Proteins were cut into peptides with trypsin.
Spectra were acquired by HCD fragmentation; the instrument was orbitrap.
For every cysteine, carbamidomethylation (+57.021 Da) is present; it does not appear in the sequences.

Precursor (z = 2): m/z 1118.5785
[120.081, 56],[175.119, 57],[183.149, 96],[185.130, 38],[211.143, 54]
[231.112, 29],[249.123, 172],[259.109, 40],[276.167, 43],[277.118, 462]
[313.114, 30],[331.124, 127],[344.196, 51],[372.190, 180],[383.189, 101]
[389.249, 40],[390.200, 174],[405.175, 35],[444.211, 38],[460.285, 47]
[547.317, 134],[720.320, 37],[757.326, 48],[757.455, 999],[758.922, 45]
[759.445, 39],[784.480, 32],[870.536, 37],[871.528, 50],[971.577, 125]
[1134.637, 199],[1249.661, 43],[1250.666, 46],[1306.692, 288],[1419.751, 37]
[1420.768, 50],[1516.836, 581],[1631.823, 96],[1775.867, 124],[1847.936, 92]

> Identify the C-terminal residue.
That is arginine (R).

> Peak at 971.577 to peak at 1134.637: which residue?
A residue mass of 163.063, that of tyrosine (Y), matches the observed gap of 163.060.

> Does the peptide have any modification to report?
No.

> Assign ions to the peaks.
imm(F) at 120.081, y1 at 175.119, PL-CO internal at 183.149, IA internal at 185.130, PL internal at 211.143, a2 at 249.123, b2-H2O at 259.109, y2 at 276.167, b2 at 277.118, AGSD internal at 331.124, b3-H2O at 372.190, DPLG internal at 383.189, y3 at 389.249, b3 at 390.200, y4 at 460.285, y5 at 547.317, b7 at 720.320, y7 at 757.455, y14^2 at 758.922, y8 at 870.536, y9 at 971.577, y10 at 1134.637, y11 at 1249.661, y11 isotope at 1250.666, y12 at 1306.692, y14 at 1516.836, b18 at 1847.936

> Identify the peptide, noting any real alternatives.
EFIAGSDPLGDYTIPISALTR
Assignment confidence: confident
Other candidates: none found

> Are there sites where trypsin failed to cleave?
No site was missed.

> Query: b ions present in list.
b2, b3, b7 and b18.